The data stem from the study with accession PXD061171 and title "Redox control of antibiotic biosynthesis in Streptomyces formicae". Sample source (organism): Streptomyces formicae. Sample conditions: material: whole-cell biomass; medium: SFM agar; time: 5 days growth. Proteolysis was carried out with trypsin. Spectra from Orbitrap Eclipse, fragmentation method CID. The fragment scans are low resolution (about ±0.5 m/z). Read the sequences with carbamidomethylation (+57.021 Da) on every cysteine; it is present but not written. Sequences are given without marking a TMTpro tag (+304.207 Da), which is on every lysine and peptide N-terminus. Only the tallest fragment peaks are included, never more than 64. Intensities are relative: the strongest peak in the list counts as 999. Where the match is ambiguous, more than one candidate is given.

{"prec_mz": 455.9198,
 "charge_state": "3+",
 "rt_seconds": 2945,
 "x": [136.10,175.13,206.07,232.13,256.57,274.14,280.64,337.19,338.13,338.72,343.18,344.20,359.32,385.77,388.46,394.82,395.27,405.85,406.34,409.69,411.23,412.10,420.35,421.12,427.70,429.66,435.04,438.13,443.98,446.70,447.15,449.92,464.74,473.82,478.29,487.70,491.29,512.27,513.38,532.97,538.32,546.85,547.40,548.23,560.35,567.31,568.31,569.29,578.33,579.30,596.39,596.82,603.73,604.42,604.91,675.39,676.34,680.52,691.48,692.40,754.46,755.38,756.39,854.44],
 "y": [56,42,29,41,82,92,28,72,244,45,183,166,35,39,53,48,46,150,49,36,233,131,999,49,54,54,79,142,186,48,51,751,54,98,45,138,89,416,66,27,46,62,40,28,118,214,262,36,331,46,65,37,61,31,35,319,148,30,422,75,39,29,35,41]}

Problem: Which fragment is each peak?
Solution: 136.10: imm. Y, 175.13: y1+, 256.57: y4++, 274.14: y2+, 338.13: y5++, 394.82: y6++, 411.23: y3+, 420.35: b1+, 427.70: b5++, 438.13: y7++, 449.92: precursor-H2O+++, 473.82: y8++, 478.29: b6++, 491.29: b2+, 512.27: y4+, 513.38: y4+ 13C, 546.85: b7++, 560.35: b3-H2O+, 578.33: b3+, 579.30: b3+ 13C, 596.39: b8++, 675.39: y5+, 676.34: y5+ 13C, 691.48: b4+, 692.40: b4+ 13C, 854.44: b5+

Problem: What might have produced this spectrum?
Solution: DASLYTHVR
ID confidence: 99%

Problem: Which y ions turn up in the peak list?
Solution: y1, y2, y3, y4, y5, y6, y7 and y8.

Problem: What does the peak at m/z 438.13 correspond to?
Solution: The m/z 438.13 peak is y7++, meaning the last 7 residues (SLYTHVR), charge 2+.

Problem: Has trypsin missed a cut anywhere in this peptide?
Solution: No missed cleavages.

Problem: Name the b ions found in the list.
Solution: b1, b2, b3, b4, b5, b6, b7 and b8.